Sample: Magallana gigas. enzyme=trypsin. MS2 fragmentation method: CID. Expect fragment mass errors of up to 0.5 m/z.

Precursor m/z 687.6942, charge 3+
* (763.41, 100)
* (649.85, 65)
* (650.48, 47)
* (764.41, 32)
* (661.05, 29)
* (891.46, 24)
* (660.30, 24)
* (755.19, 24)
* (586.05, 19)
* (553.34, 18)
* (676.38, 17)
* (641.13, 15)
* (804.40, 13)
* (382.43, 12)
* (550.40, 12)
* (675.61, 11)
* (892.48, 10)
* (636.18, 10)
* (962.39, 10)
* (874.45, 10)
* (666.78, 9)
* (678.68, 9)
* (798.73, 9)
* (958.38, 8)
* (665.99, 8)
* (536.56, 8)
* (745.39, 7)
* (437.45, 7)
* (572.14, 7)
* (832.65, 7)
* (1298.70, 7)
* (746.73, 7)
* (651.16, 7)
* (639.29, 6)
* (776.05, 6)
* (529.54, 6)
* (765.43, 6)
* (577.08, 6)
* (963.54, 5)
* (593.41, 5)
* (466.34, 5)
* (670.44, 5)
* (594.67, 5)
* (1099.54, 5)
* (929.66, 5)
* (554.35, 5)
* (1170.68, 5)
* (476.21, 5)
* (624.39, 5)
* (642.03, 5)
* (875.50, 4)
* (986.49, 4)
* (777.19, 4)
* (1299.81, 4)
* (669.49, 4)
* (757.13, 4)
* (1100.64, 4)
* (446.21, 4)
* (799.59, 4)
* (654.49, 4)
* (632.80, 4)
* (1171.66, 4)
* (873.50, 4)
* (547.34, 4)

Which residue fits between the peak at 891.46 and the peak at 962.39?
The two peaks differ by 70.93; this matches alanine (A), residue mass 71.04.

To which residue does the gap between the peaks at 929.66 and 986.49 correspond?
They sit 56.83 apart, and that matches glycine (G) (residue mass 57.02).

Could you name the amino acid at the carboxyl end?
K = lysine.

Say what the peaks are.
* 466.34 = y4
* 553.34 = y5
* 763.41 = y7
* 382.43 = y7^2
* 891.46 = y8
* 962.39 = y9
* 776.05 = y15^2
* 624.39 = b6
* 929.66 = b9
* 986.49 = b10
* 1099.54 = b11
* 550.40 = b11^2
* 1170.68 = b12
* 586.05 = b12^2
* 1298.70 = b13
* 649.85 = b13^2
* 755.19 = b15^2
* 798.73 = b16^2
* 958.38 = b19^2
* 745.39 = y7-H2O
* 873.50 = y8-H2O
* 874.45 = y8-NH3
* 641.13 = b13-H2O^2
* 554.35 = y5+i
* 764.41 = y7+i
* 875.50 = y8-NH3+i
* 892.48 = y8+i
* 963.54 = y9+i
* 1100.64 = b11+i
* 1171.66 = b12+i
* 1299.81 = b13+i

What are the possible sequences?
LGPDKISFAGLAQPISDGM(ox)K (very high)

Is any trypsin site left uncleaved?
1 left uncut: after K5.

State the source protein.
NADH-ubiquinone oxidoreductase chain 1 (Q9T7K1), residues 67 to 86 (shared; other genes: 9).